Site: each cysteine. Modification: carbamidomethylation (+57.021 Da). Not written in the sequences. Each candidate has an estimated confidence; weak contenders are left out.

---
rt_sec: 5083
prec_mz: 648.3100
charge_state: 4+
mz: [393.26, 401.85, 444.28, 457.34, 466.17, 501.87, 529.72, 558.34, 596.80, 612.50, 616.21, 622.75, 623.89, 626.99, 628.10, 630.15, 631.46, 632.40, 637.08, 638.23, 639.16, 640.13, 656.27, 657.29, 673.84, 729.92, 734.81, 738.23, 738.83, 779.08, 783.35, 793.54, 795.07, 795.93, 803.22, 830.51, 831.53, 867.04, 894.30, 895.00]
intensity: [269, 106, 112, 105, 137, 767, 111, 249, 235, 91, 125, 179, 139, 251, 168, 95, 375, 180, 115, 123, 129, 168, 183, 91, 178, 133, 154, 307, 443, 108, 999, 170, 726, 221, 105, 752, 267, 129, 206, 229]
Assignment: ATATVPDSSGGGGGGSGASQTGAANTRAAR (0.90)
PTMs: none
Molecular formula: C100H168N38O43
Monoisotopic mass: 2589.2127 Da
Precursor mass error: -0.7 ppm
Share of listed intensity explained: 28%
Backbone bonds with an ion: 4 of 29
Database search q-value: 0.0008
Measured neutral mass: 2589.211 Da
Order taken from the database: A1-A3, T4-D7, S8-G14, G15-G22, A23-R30
Peak labels: 830.51 = y8 | 738.83 = y16++ | 783.35 = y27+++ | 656.27 = b7 | 657.29 = b7 13C | 831.53 = y8 13C

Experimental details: Enzyme: trypsin. Fragment ions were generated by CID. Fragment masses are of low resolution, good to about 0.5 m/z.